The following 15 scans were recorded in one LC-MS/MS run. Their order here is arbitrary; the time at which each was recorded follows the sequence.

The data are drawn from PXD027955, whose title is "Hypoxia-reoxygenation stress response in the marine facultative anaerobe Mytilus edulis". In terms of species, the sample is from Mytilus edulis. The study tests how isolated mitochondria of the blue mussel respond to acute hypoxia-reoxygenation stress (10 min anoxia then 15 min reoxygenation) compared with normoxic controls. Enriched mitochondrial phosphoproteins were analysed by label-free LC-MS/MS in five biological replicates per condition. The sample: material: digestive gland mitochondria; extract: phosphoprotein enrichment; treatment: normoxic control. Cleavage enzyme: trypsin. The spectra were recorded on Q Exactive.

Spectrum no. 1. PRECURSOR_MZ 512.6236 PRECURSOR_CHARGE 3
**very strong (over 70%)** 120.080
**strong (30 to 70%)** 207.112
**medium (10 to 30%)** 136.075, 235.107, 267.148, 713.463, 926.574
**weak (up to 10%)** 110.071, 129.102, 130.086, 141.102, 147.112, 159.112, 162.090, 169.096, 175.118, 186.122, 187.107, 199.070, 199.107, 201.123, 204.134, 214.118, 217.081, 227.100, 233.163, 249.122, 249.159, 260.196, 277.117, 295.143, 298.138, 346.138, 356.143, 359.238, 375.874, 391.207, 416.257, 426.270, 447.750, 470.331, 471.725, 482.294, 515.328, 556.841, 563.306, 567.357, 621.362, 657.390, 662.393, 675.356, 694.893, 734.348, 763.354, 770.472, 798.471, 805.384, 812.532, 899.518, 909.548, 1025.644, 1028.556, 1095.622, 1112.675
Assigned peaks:
147.11: y1 +K
260.20: y2 +L
470.33: y4 +PL
713.46: y6 +SR
812.53: y7 +V
926.57: y8 +N
1025.64: y9 +V
1112.68: y10 +S
556.84: y10(2+)
621.36: y11(2+) +E
694.89: y12(2+) +F
295.14: b2 +FF
129.10: y1-H2O
130.09: y1-NH3
909.55: y8-NH3
805.38: b7-H2O
267.15: a2
159.11: internal-SV-CO
169.10: internal-SV-H2O
186.12: internal-VN-CO
187.11: internal-SV
199.07: internal-ES-H2O
214.12: internal-VN
217.08: internal-ES
249.12: internal-FE-CO
277.12: internal-FE
120.08: Imm-F
Proposed peptide: FFESVNVSRPLLK
Confidence: 99%
Recorded at 85.9 min

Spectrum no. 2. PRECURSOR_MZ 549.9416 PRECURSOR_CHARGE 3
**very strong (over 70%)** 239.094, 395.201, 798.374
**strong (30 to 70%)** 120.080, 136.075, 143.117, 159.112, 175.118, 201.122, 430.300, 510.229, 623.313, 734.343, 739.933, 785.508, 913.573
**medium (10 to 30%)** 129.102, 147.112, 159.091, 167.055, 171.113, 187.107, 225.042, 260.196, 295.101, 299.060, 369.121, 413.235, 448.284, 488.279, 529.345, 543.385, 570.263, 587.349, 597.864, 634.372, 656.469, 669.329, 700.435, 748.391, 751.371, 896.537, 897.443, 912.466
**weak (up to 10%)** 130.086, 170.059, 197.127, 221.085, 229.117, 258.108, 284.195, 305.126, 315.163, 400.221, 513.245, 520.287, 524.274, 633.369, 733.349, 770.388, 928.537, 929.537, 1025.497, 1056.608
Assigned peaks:
175.12: y1 +R
395.20: y3 +GY
510.23: y4 +D
623.31: y5 +L
751.37: y6 +Q
229.12: b2 +DL
513.25: b4 +FH
570.26: b5 +G
669.33: b6 +V
798.37: b7 +E
897.44: b8 +V
1025.50: b9 +Q
734.34: y6-NH3
201.12: a2
120.08: Imm-F
136.08: Imm-Y
Proposed peptide: DLFHGVEVQLDGYR
Confidence: 99%
Recorded at 111.8 min

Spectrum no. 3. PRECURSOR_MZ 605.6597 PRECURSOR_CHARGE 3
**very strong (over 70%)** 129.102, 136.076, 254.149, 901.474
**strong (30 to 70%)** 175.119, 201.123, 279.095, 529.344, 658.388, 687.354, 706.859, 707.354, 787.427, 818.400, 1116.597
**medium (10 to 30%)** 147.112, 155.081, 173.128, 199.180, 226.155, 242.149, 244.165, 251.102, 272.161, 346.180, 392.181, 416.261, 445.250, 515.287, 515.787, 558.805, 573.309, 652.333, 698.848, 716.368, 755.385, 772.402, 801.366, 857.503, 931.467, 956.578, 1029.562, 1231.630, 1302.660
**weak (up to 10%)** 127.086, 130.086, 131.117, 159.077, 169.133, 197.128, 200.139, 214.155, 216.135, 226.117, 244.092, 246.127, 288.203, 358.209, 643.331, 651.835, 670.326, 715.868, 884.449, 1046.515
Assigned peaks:
175.12: y1 +R
288.20: y2 +I
416.26: y3 +Q
529.34: y4 +L
658.39: y5 +E
787.43: y6 +E
901.47: y7 +N
1029.56: y8 +K
515.29: y8(2+)
1116.60: y9 +S
558.81: y9(2+)
1231.63: y10 +D
1302.66: y11 +A
651.84: y11(2+)
715.87: y12(2+) +Q
772.40: y13(2+) +L
159.08: b2 +AS
272.16: b3 +L
884.45: y7-NH3
643.33: y11-NH3(2+)
706.86: y12-H2O(2+)
707.35: y12-NH3(2+)
254.15: b3-H2O
755.39: b14-H2O(2+)
244.17: a3
173.13: internal-SL-CO
201.12: internal-SL
214.16: internal-LQ-CO
216.14: internal-SK
242.15: internal-LQ
244.09: internal-NE
716.37: y12(2+) M+1
Proposed peptide: ASLLQADSKNEELQIR
Confidence: 99%
Recorded at 71.1 min

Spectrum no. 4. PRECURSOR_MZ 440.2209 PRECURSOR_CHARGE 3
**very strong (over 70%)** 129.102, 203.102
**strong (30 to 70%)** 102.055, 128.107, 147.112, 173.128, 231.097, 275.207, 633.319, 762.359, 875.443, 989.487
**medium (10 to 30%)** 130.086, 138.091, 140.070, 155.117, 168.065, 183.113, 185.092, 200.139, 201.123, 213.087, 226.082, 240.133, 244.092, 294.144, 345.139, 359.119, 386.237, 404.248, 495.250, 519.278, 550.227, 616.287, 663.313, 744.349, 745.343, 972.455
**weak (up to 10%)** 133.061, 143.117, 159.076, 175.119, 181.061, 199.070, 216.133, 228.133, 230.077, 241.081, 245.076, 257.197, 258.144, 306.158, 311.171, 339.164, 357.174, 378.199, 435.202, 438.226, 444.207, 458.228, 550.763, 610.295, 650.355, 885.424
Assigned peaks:
147.11: y1 +K
275.21: y2 +K
404.25: y3 +E
519.28: y4 +D
633.32: y5 +N
762.36: y6 +E
875.44: y7 +L
438.23: y7(2+)
989.49: y8 +N
495.25: y8(2+)
610.30: y10(2+) +TE
201.12: b2 +VT
444.21: b4 +EN
129.10: y1-H2O
130.09: y1-NH3
257.20: y2-H2O
386.24: y3-H2O
616.29: y5-NH3
744.35: y6-H2O
972.46: y8-NH3
550.76: y9-H2O(2+)
183.11: b2-H2O
173.13: a2
200.14: internal-NL-CO
203.10: internal-TE-CO
213.09: internal-TE-H2O
226.08: internal-EN-H2O
228.13: internal-NL
230.08: internal-ND
231.10: internal-TE
240.13: internal-EK-H2O
244.09: internal-EN
245.08: internal-DE
258.14: internal-EK
339.16: internal-ENL-H2O
345.14: internal-TEN
357.17: internal-ENL
359.12: internal-END
102.06: Imm-E
Proposed peptide: VTENLENDEKK
Confidence: 99%
Recorded at 18.7 min

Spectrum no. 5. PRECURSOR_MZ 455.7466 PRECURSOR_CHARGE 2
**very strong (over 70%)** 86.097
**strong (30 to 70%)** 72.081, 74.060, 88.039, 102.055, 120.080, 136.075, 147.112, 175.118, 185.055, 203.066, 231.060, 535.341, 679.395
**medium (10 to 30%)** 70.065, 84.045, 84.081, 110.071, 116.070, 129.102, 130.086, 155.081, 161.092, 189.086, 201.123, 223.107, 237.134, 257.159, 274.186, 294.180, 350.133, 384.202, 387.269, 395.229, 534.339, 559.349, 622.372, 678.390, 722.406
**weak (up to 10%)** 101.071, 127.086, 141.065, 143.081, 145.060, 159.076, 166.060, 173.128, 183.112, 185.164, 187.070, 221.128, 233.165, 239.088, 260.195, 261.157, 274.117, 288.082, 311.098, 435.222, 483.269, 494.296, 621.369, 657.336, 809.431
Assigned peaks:
147.11: y1 +K
260.20: y2 +L
559.35: y5 +ADI
722.41: y6 +Y
809.43: y7 +S
189.09: b2 +TS
129.10: y1-H2O
130.09: y1-NH3
74.06: a1
161.09: a2
350.13: internal-YAD
84.08: Imm-K-NH3
86.10: Imm-L/I
88.04: Imm-D
136.08: Imm-Y
Proposed peptide: TSYADILK
Confidence: 99%
Recorded at 74.6 min

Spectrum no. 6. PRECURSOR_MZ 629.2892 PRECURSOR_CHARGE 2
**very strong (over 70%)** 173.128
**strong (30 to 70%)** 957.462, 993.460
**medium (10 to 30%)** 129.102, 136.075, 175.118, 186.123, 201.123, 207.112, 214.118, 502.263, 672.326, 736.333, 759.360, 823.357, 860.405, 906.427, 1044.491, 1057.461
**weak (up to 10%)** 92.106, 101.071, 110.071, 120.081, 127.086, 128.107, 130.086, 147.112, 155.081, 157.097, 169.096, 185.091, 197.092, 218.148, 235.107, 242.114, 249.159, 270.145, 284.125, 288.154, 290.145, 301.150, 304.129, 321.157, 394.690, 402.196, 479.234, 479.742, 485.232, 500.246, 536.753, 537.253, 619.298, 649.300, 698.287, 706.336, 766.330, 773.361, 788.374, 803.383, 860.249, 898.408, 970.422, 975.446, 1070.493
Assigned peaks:
175.12: y1 +R
502.26: y4 +PTE
649.30: y5 +M(ox)
736.33: y6 +S
823.36: y7 +S
970.42: y8 +F
1057.46: y9 +S
201.12: b2 +TV
288.15: b3 +S
485.23: y4-NH3
672.33: y6-CH4SO
759.36: y7-CH4SO
906.43: y8-CH4SO
993.46: y9-CH4SO
270.15: b3-H2O
173.13: a2
120.08: Imm-F
Proposed peptide: TVSFSSM(ox)PTER
Confidence: 90%
Recorded at 43.3 min

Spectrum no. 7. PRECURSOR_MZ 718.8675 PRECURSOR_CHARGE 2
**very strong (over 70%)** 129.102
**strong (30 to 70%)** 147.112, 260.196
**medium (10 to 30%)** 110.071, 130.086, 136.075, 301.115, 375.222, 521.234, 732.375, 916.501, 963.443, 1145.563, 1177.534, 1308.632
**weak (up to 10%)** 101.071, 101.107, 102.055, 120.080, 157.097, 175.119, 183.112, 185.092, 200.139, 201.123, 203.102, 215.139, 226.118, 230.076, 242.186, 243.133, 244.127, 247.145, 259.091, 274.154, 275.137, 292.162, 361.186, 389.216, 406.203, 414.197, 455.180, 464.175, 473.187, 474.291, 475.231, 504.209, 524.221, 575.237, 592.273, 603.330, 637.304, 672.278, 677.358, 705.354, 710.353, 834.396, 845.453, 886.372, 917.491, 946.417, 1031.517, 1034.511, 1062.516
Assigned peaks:
147.11: y1 +K
260.20: y2 +L
375.22: y3 +D
474.29: y4 +V
603.33: y5 +E
732.38: y6 +E
845.45: y7 +L
916.50: y8 +A
1031.52: y9 +D
1145.56: y10 +N
1308.63: y11 +Y
292.16: b2 +KY
406.20: b3 +N
521.23: b4 +D
592.27: b5 +A
705.35: b6 +L
834.40: b7 +E
963.44: b8 +E
1062.52: b9 +V
1177.53: b10 +D
129.10: y1-H2O
130.09: y1-NH3
242.19: y2-H2O
274.15: b2-H2O
275.14: b2-NH3
504.21: b4-NH3
575.24: b5-NH3
946.42: b8-NH3
637.30: b11-NH3(2+)
101.11: a1
677.36: a6
1034.51: a9
710.35: prec-NH3(2+)
215.14: internal-LE-CO
230.08: internal-ND
243.13: internal-LE
259.09: internal-EE
301.12: internal-NDA
414.20: internal-NDAL
464.18: internal-YNDA
473.19: internal-EEVD
102.06: Imm-E
136.08: Imm-Y
Proposed peptide: KYNDALEEVDLK
Confidence: 99%
Recorded at 69.2 min

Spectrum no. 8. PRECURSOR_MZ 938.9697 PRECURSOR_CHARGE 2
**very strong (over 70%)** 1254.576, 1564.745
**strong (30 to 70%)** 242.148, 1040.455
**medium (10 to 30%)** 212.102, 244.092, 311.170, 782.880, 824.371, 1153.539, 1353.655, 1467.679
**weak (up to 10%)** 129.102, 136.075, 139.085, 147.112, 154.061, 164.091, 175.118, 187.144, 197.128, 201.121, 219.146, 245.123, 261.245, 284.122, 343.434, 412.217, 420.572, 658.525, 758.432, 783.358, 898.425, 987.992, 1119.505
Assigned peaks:
175.12: y1 +R
824.37: y6
1040.46: y8 +TD
1153.54: y9 +L
1254.58: y10 +T
1353.66: y11 +V
1467.68: y12 +N
1564.75: y13 +P
782.88: y13(2+)
242.15: b3 +AGI
201.12: internal-VT
212.10: internal-PN
311.17: internal-PNV
412.22: internal-PNVT
136.08: Imm-Y
Proposed peptide: AGIAPNVTLTDEEVEYR
Confidence: 99%
Recorded at 90.0 min

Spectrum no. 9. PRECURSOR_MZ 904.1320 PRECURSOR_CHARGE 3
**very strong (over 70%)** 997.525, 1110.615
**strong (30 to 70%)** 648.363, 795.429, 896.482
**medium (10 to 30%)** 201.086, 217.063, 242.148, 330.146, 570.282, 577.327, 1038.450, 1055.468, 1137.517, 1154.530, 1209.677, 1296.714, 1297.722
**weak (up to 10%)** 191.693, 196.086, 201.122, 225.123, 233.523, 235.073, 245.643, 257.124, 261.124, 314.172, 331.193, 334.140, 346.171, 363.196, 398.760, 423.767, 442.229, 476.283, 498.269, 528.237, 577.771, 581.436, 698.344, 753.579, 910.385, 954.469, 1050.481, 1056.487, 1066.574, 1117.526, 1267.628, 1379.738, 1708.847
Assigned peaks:
363.20: y3 +TSR
476.28: y4 +I
577.33: y5 +T
648.36: y6 +A
795.43: y7 +F
896.48: y8 +T
997.53: y9 +T
1110.62: y10 +I
1209.68: y11 +V
1296.71: y12 +S
201.09: b2 +AE
314.17: b3 +L
442.23: b4 +Q
570.28: b5 +Q
698.34: b6 +Q
1055.47: b9 +DNQ
1154.53: b10 +V
1267.63: b11 +L
346.17: y3-NH3
1379.74: y13-CH4SO
910.39: b8-NH3
1038.45: b9-NH3
1137.52: b10-NH3
217.06: internal-M(ox)S-H2O
235.07: internal-M(ox)S
242.15: internal-LQ
257.12: internal-QQ
261.12: internal-LM(ox)
334.14: internal-M(ox)SV
1297.72: y12 M+1
Proposed peptide: AELQQQDNQVLM(ox)SVITTFATITSR
Confidence: 99%
Recorded at 151.2 min

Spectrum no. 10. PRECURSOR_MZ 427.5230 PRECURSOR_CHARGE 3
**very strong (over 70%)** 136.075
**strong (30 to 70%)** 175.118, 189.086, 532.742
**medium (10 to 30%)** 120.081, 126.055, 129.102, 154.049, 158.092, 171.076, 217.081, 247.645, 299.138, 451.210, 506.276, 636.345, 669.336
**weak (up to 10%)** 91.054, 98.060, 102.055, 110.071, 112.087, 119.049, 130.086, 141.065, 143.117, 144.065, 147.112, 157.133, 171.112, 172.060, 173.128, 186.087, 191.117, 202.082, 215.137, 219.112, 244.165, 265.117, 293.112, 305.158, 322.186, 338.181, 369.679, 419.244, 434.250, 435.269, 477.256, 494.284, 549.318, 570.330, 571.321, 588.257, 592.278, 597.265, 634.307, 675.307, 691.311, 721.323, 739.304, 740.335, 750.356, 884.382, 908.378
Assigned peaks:
175.12: y1 +R
494.28: y3 +YR
247.65: y3(2+)
305.16: y4(2+) +D
369.68: y5(2+) +E
451.21: y6(2+) +Y
532.74: y7(2+) +Y
597.27: y8(2+) +E
217.08: b2 +SE
158.09: y1-NH3
477.26: y3-NH3
592.28: y4-NH3
721.32: y5-NH3
884.38: y6-NH3
588.26: y8-H2O(2+)
189.09: a2
265.12: internal-EY-CO
293.11: internal-EY
102.06: Imm-E
112.09: Imm-R-NH3
136.08: Imm-Y
Proposed peptide: SEYYEDYRR
Confidence: 99%
Recorded at 42.5 min

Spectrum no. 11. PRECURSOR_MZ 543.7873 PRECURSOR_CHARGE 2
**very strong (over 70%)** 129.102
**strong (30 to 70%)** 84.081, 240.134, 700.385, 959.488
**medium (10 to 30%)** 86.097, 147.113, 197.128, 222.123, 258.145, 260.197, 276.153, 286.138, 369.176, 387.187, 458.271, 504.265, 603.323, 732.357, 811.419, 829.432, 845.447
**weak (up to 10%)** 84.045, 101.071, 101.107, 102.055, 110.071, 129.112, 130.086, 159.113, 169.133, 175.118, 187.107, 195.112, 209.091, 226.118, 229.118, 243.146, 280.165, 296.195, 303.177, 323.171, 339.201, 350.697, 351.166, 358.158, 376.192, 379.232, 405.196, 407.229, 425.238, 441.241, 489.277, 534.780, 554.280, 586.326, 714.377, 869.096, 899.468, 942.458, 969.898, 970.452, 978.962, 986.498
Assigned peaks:
147.11: y1 +K
276.15: y2 +E
405.20: y3 +E
504.27: y4 +V
700.39: y6 +PV
350.70: y6(2+)
829.43: y7 +E
258.15: b2 +EK
387.19: b3 +E
811.42: b7
129.10: y1-H2O
130.09: y1-NH3
240.13: b2-H2O
369.18: b3-H2O
102.06: a1
534.78: prec-H2O(2+)
296.20: internal-PVV
358.16: internal-VEE
425.24: internal-EPVV
554.28: internal-PVVEE
84.05: Imm-E-H2O
84.08: Imm-K-NH3
101.11: Imm-K
Proposed peptide: EKEPVVEEK
Confidence: 99%
Recorded at 14.5 min

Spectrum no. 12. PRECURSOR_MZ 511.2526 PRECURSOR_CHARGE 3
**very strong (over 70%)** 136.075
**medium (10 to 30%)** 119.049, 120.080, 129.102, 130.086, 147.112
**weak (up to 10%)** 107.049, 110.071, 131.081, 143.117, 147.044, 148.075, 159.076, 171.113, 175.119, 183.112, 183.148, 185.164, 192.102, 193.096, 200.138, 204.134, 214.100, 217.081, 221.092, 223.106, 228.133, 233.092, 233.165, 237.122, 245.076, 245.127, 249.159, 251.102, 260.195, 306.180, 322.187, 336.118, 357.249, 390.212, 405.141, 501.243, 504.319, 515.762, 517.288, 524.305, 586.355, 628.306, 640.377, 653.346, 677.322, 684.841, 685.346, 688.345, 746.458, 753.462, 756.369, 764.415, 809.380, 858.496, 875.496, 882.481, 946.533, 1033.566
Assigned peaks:
147.11: y1 +K
260.20: y2 +I
357.25: y3 +P
504.32: y4 +F
746.46: y7 +GGK
875.50: y8 +E
946.53: y9 +A
1033.57: y10 +S
517.29: y10(2+)
684.84: y13(2+) +GDY
221.09: b2 +YG
336.12: b3 +D
129.10: y1-H2O
130.09: y1-NH3
193.10: a2
131.08: internal-SA-CO
159.08: internal-SA
223.11: internal-YS-CO
233.09: internal-YS-H2O
245.13: internal-FP
251.10: internal-YS
390.21: internal-GGKF
120.08: Imm-F
136.08: Imm-Y
685.35: y13(2+) M+1
Proposed peptide: YGDYSAEGGKFPIK
Confidence: 99%
Recorded at 63.1 min

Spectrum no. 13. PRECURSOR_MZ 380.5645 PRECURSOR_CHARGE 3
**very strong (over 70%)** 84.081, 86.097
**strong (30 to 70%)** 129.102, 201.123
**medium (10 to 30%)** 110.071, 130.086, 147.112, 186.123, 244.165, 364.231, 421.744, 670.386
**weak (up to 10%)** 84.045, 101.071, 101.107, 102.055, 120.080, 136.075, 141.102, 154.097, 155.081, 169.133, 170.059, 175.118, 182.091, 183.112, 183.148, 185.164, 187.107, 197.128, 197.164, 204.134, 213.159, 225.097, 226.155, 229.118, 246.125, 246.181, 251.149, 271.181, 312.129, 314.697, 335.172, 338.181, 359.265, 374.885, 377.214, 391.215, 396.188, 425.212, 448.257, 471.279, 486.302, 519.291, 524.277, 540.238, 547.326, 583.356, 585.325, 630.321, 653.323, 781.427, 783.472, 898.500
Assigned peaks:
147.11: y1 +K
246.18: y2 +V
359.27: y3 +L
583.36: y5 +SH
670.39: y6 +S
783.47: y7 +I
898.50: y8 +D
781.43: b7
391.22: b7(2+)
129.10: y1-H2O
130.09: y1-NH3
101.11: a1
374.89: prec-NH3(3+)
312.13: internal-SSH
338.18: internal-SHL
425.21: internal-ISSH
84.08: Imm-K-NH3
86.10: Imm-L/I
110.07: Imm-H
Proposed peptide: KIDISSHLVK
Confidence: 99%
Recorded at 42.5 min

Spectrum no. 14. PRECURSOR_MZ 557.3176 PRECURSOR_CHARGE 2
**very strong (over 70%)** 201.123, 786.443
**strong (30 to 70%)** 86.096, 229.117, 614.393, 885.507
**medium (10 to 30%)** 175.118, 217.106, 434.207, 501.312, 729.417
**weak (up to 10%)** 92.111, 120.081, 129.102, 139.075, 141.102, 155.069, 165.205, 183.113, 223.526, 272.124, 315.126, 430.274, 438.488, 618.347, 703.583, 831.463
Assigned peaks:
175.12: y1 +R
430.27: y4 +AAI
501.31: y5 +A
614.39: y6 +L
729.42: y7 +D
786.44: y8 +G
885.51: y9 +V
229.12: b2 +DL
201.12: a2
272.12: internal-VGD
86.10: Imm-L/I
Proposed peptide: DLVGDLAAAIR
Confidence: 99%
Recorded at 139.4 min

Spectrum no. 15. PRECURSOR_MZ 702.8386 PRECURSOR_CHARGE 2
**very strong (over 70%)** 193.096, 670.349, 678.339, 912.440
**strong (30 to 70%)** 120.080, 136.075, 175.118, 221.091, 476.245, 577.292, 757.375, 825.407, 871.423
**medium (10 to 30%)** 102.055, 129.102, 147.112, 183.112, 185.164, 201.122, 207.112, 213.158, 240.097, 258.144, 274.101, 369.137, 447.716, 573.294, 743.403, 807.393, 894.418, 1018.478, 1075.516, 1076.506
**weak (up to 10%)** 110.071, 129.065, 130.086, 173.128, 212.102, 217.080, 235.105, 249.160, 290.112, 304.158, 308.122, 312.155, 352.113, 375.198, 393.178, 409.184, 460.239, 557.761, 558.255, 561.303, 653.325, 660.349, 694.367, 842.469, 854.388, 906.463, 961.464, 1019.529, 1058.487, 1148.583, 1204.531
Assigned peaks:
175.12: y1 +R
304.16: y2 +E
476.25: y4 +AT
573.29: y5 +P
670.35: y6 +P
757.38: y7 +S
871.42: y8 +N
1018.48: y9 +F
1075.52: y10 +G
1204.53: y11 +E
201.12: b2 +LS
653.33: y6-NH3
854.39: y8-NH3
1058.49: y10-NH3
183.11: b2-H2O
312.16: b3-H2O
173.13: a2
274.10: internal-SEG
102.06: Imm-E
120.08: Imm-F
Proposed peptide: LSEGFNSPPATER
Confidence: 99%
Recorded at 51.4 min